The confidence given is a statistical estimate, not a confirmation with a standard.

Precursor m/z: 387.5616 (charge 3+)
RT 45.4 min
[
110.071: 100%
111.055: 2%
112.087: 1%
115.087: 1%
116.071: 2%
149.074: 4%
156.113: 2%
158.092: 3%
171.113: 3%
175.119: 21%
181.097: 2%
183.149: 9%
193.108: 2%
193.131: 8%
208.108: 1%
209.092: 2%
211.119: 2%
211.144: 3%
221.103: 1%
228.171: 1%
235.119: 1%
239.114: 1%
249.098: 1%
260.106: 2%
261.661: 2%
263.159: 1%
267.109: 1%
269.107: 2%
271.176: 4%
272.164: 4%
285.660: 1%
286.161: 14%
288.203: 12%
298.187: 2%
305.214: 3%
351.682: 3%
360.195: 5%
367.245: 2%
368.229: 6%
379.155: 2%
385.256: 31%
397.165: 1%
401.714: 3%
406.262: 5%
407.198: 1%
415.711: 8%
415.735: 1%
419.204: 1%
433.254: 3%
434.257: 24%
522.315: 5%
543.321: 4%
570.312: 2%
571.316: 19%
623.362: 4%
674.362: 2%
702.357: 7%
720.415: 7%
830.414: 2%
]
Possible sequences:
1. [+304.2071]-ERGEPIR (very likely)
PTMs: a TMTpro tag on the N-terminus
Error: -0.4 ppm
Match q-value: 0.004
Order taken from the database: G3-E4
Assigned peaks: y1 175.119; y2 288.203; y3 385.256; y3++ 193.131; y5 571.316; y5++ 286.161; b1 434.257; y1-NH3 158.092; y2-NH3 271.176; y3-H2O 367.245; y3-NH3 368.229; a1 406.262; immonium R-NH3 112.087; whole tag 305.214

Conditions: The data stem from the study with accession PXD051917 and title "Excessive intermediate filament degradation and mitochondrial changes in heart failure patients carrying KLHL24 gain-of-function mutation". Organism of origin: Homo sapiens. The proteins had been digested by trypsin. Fragmentation: HCD; instrument: Orbitrap Exploris 480.